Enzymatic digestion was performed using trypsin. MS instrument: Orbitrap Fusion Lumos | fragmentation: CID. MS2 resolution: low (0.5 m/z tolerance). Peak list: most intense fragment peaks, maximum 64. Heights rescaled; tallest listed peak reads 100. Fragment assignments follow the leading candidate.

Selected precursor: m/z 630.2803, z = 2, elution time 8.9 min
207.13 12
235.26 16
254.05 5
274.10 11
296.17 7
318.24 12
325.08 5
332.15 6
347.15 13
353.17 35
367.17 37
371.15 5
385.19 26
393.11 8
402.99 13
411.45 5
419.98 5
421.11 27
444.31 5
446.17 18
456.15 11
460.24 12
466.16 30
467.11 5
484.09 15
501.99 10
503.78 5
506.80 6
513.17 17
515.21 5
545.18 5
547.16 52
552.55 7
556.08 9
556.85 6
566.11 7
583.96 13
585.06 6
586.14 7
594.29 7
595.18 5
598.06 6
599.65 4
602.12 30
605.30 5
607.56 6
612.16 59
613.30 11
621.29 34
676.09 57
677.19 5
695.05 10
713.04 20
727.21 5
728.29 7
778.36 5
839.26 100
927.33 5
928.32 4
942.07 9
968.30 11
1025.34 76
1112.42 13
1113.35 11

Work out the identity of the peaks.
839.26: y8; 1025.34: y10; 676.09: y7; 547.16: y6; 621.29: precursor-H2O(2+); 421.11: b4; 713.04: b6; 446.17: y5; 513.17: y10(2+); 1112.42: y11; 402.99: b4-H2O; 207.13: a2; 318.24: y4; 968.30: y9; 274.10: b3-H2O or y6(2+); 1113.35: b11; 556.08: a5; 393.11: a4; 566.11: b5-H2O; 677.19: y7 13C

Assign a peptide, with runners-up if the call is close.
FSGEYETQGGGK (confidence 0.99)

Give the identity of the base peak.
m/z 839.26: y8, the last 8 residues (YETQGGGK), charge 1+.

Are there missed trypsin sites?
Count: 0.

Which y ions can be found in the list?
y4, y5, y6, y7, y8, y9, y10 and y11.